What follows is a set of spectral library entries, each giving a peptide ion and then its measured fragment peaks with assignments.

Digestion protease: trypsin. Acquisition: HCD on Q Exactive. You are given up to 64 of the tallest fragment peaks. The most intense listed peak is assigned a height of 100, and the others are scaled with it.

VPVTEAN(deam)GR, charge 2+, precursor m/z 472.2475
70.064 | 2
70.066 | 100 = immonium P
70.068 | 2
72.033 | 2
72.081 | 70 = immonium V
74.061 | 4 = immonium T
84.045 | 4 = immonium E-18
84.081 | 34
86.097 | 48
87.056 | 6
92.138 | 6
101.071 | 4
101.108 | 2
102.055 | 9 = immonium E
110.072 | 9
112.087 | 2 = immonium R-17
120.081 | 7
126.055 | 5
129.066 | 2
129.102 | 57
130.086 | 10
136.076 | 25
143.118 | 2
147.044 | 2
147.113 | 19
154.050 | 2
157.133 | 2
158.092 | 2 = y1-17
169.133 | 95 = a2
173.128 | 2 = internal VT-28
175.119 | 13 = y1
180.102 | 8
181.097 | 2
184.108 | 2
185.165 | 6
195.077 | 2
197.128 | 68 = b2
201.123 | 4 = internal VT
204.134 | 4
209.092 | 5
218.048 | 2
231.098 | 2 = internal TE
232.140 | 38 = y2
233.642 | 2
248.160 | 6
289.121 | 4
296.197 | 5 = b3
298.176 | 5 = internal PVT
347.167 | 4 = y3
413.706 | 16 = y8-18^2
415.715 | 7
418.204 | 10 = y4
422.711 | 40 = y8^2
455.711 | 5
547.246 | 13 = y5
604.331 | 3
610.335 | 2
613.284 | 3 = internal PVTEAN(deam)
628.341 | 4
648.294 | 75 = y6
681.375 | 4
703.394 | 4
747.362 | 33 = y7
844.417 | 14 = y8
Confidence in the match: confident, 99%

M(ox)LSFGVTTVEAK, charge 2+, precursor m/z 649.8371
101.071 | 2
102.055 | 4 = immonium E
110.072 | 10
120.081 | 18 = immonium F
124.112 | 6
129.102 | 23 = y1-18
130.032 | 6
130.086 | 7 = y1-17
136.076 | 17
141.102 | 6
147.113 | 15 = y1
148.043 | 4
157.097 | 3 = internal GV
169.133 | 35
171.149 | 2
173.128 | 5
175.119 | 3
181.108 | 9
183.113 | 2
185.092 | 3
185.165 | 3
197.128 | 20 = b2-64
199.144 | 2
200.139 | 3 = y2-18
201.123 | 8 = y2-17
207.113 | 6 = internal SF-28
209.103 | 14
211.108 | 3 = internal VE-18
215.139 | 3
218.150 | 16 = y2
229.118 | 2 = internal VE
233.132 | 100 = a2
235.108 | 3 = internal SF
256.129 | 3
261.126 | 53 = b2
266.150 | 4
283.144 | 7
284.160 | 12 = b3-64
292.129 | 3 = internal SFG
311.139 | 3
329.181 | 9 = y3-18
330.148 | 9 = b3-18
341.182 | 3
347.192 | 9 = y3
348.158 | 15 = b3
358.176 | 2
440.250 | 3
446.261 | 7 = y4
488.252 | 2 = b5-64
547.309 | 6 = y5
557.271 | 2
581.312 | 4
587.319 | 2 = b6-64
617.836 | 4 = precursor-64^2
656.339 | 2
683.349 | 2
747.425 | 4 = y7
804.446 | 21 = y8
951.514 | 17 = y9
1020.537 | 3 = y10-18
1038.546 | 29 = y10
1089.580 | 3
1151.631 | 3 = y11
1161.613 | 4
Confidence in the match: confident, 99%

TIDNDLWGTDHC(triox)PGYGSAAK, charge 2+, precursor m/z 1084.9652
187.144 | 19 = a2
198.087 | 5 = internal GSA-18
200.139 | 3 = y2-18
215.139 | 6 = b2
216.098 | 4 = internal GSA
218.150 | 17 = y2
230.077 | 4 = internal DN
259.140 | 2
287.135 | 5 = internal GSAA
289.187 | 16 = y3
330.166 | 4 = b3
343.162 | 4 = internal IDN
345.104 | 14 = internal DND
376.219 | 18 = y4
415.230 | 6 = y5-18
433.241 | 97 = y5
441.161 | 2
454.205 | 3
458.188 | 6 = internal IDND
480.184 | 2
515.225 | 3
524.199 | 4
533.236 | 2 = internal PGYGSA
541.226 | 6 = b5-18
542.207 | 3 = b5-17
544.146 | 3
559.236 | 10 = b5
562.157 | 10
586.262 | 2
596.304 | 16 = y6
604.272 | 4
622.283 | 3
627.299 | 2
637.282 | 3
640.283 | 3
653.326 | 7 = y7
654.310 | 4 = b6-18
672.320 | 3 = b6
698.221 | 2
732.367 | 8 = y8-18
748.237 | 4
750.378 | 100 = y8
840.387 | 2 = b7-18
851.299 | 4
858.402 | 2 = b7
861.276 | 2
879.293 | 6
901.373 | 4 = y9
915.423 | 2 = b8
1020.455 | 3
1052.459 | 3
1065.376 | 4
1097.470 | 3
1205.415 | 3
1251.543 | 2
1268.554 | 5 = b11
1294.598 | 2
1311.612 | 12
1312.594 | 8
1319.572 | 2
1337.578 | 9
1401.536 | 3 = b12-18
1419.546 | 6 = b12
1497.604 | 4 = y14
Confidence in the match: fairly confident, 90%